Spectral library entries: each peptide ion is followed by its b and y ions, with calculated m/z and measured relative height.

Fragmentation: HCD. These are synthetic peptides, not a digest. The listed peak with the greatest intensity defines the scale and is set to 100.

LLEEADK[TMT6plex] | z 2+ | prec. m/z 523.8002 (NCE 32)
227.1754 | 62.0 <b2> / 356.2180 | 11.0 <b3> / 376.2757 | 74.0 <y1> / 410.7161 | 3.0 <y5^2> / 467.2581 | 6.0 <y6^2> / 485.2606 | 6.0 <b4>
491.3027 | 84.0 <y2> / 562.3398 | 91.0 <y3> / 691.3824 | 74.0 <y4> / 820.4250 | 100.0 <y5> / 933.5090 | 8.0 <y6>

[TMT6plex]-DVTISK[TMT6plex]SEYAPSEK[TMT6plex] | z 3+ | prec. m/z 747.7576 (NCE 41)
345.1971 | 78.0 <b1> / 376.2757 | 58.0 <y1> / 444.2656 | 24.0 <b2> / 505.3183 | 16.0 <y2> / 545.3132 | 49.0 <b3> / 551.8472 | 11.0 <b6^2>
592.3503 | 18.0 <y3> / 595.3633 | 11.0 <b7^2> / 658.3973 | 22.0 <b4> / 659.8846 | 43.0 <b8^2> / 689.4031 | 100.0 <y4> / 741.4162 | 24.0 <b9^2>
745.4293 | 16.0 <b5> / 748.9217 | 3.0 <y9^2> / 760.4402 | 30.0 <y5> / 776.9348 | 14.0 <b10^2> / 792.4377 | 9.0 <y10^2> / 825.4612 | 3.0 <b11^2>
848.9797 | 3.0 <y11^2> / 868.9772 | 2.0 <b12^2> / 899.5035 | 7.0 <y12^2> / 923.5035 | 13.0 <y6> / 933.4985 | 5.0 <b13^2> / 949.0378 | 4.0 <y13^2>
1052.5461 | 7.0 <y7> / 1139.5781 | 11.0 <y8> / 1318.7618 | 3.0 <b8> / 1481.8252 | 4.0 <b9> / 1552.8623 | 3.0 <b10>

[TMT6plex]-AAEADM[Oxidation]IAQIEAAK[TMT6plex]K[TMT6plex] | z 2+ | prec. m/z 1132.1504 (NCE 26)
301.2073 | 16.0 <b1> / 372.2444 | 18.0 <b2> / 376.2757 | 48.0 <y1> / 501.2870 | 26.0 <b3> / 572.3242 | 30.0 <b4> / 687.3511 | 100.0 <b5>
733.5336 | 37.0 <y2> / 788.9785 | 31.0 <y10^2> / 804.5707 | 28.0 <y3> / 834.3865 | 15.0 <b6> / 846.4919 | 10.0 <y11^2> / 875.6078 | 49.0 <y4>
882.0105 | 16.0 <y12^2> / 944.5162 | 12.0 <b14^2> / 947.4705 | 30.0 <b7> / 982.0504 | 17.0 <y14^2> / 1004.6505 | 39.0 <y5> / 1018.5077 | 13.0 <b8>
1117.7345 | 28.0 <y6> / 1146.5663 | 13.0 <b9> / 1245.7931 | 16.0 <y7> / 1259.6503 | 16.0 <b10> / 1316.8302 | 21.0 <y8> / 1576.9497 | 14.0 <y10>

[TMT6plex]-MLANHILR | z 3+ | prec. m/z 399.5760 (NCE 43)
175.1190 | 86.8 <y1> / 269.6766 | 7.4 <y4^2> / 288.2030 | 52.9 <y2> / 361.2107 | 100.0 <b1> / 362.2166 | 13.2 <y6^2> / 401.2871 | 48.5 <y3>
474.2948 | 64.7 <b2> / 538.3460 | 7.4 <y4> / 545.3318 | 33.8 <b3> / 652.3889 | 2.9 <y5> / 659.3748 | 17.7 <b4> / 723.4260 | 1.5 <y6>

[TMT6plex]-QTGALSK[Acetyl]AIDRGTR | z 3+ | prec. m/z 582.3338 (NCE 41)
175.1190 | 64.0 <y1> / 245.1482 | 100.0 <y4^2> / 276.1666 | 6.0 <y2> / 302.6617 | 3.0 <y5^2> / 333.1881 | 41.0 <y3> / 358.2288 | 36.0 <b1>
394.7223 | 5.0 <y7^2> / 459.2765 | 16.0 <b2> / 479.7751 | 5.0 <y8^2> / 489.2892 | 30.0 <y4> / 516.2979 | 48.0 <b3> / 523.2911 | 5.0 <y9^2>
571.3425 | 3.0 <b9^2> / 587.3350 | 100.0 <b4> / 615.3517 | 4.0 <y11^2> / 643.8624 | 7.0 <y12^2> / 694.3862 | 21.0 <y13^2> / 700.4191 | 49.0 <b5>
706.9066 | 4.0 <b11^2> / 717.4002 | 4.0 <y6> / 785.9412 | 17.0 <b13^2> / 787.4511 | 37.0 <b6> / 788.4373 | 16.0 <y7> / 957.5566 | 8.0 <b7>
1256.7048 | 5.0 <b10>

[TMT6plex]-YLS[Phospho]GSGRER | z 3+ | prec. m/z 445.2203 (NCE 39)
175.1190 | 87.0 <y1> / 230.6350 | 2.0 <y3^2> / 259.1457 | 13.0 <y4^2> / 304.1616 | 28.0 <y2> / 331.1725 | 13.0 <y6^2> / 393.2336 | 100.0 <b1>
506.3176 | 21.0 <b2> / 517.2841 | 21.0 <y4> / 661.3376 | 2.0 <y6>

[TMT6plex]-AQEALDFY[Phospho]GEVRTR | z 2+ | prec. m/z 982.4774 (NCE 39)
175.1190 | 27.0 <y1> / 276.1666 | 23.0 <y2> / 301.2073 | 93.0 <b1> / 429.2659 | 65.0 <b2> / 432.2677 | 6.0 <y3> / 531.3362 | 21.0 <y4>
554.2528 | 4.0 <y8^2> / 558.3085 | 93.0 <b3> / 629.3456 | 62.0 <b4> / 660.3787 | 2.0 <y5> / 668.3083 | 2.0 <y10^2> / 703.8268 | 1.0 <y11^2>
717.4002 | 5.0 <y6> / 742.4297 | 31.0 <b5> / 844.8978 | 6.0 <b12^2> / 857.4566 | 100.0 <b6> / 895.4216 | 8.0 <b13^2> / 960.4299 | 5.0 <y7>
1004.5250 | 14.0 <b7> / 1107.4983 | 22.0 <y8> / 1222.5253 | 4.0 <y9> / 1247.5547 | 3.0 <b8> / 1304.5762 | 3.0 <b9> / 1335.6093 | 3.0 <y10>
1406.6464 | 4.0 <y11> / 1433.6188 | 2.0 <b10>

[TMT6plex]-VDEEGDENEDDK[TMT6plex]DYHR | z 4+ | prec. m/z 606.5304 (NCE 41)
156.5926 | 4.0 <y2^2> / 175.1190 | 53.0 <y1> / 238.1242 | 5.0 <y3^2> / 312.1779 | 16.0 <y2> / 329.2386 | 22.0 <b1> / 444.2656 | 94.0 <b2>
474.2667 | 33.0 <y5^2> / 475.2412 | 47.0 <y3> / 531.7802 | 27.0 <y6^2> / 573.3082 | 100.0 <b3> / 589.2936 | 30.0 <y7^2> / 590.2681 | 9.0 <y4>
653.8149 | 19.0 <y8^2> / 702.3508 | 32.0 <b4> / 710.8364 | 18.0 <y9^2> / 759.3722 | 20.0 <b5> / 775.3577 | 9.0 <y10^2> / 832.8712 | 3.0 <y11^2>
861.3818 | 6.0 <y12^2> / 874.3992 | 45.0 <b6> / 1003.4418 | 8.0 <b7> / 1056.4683 | 2.0 <b14^2> / 1246.5272 | 2.0 <b9>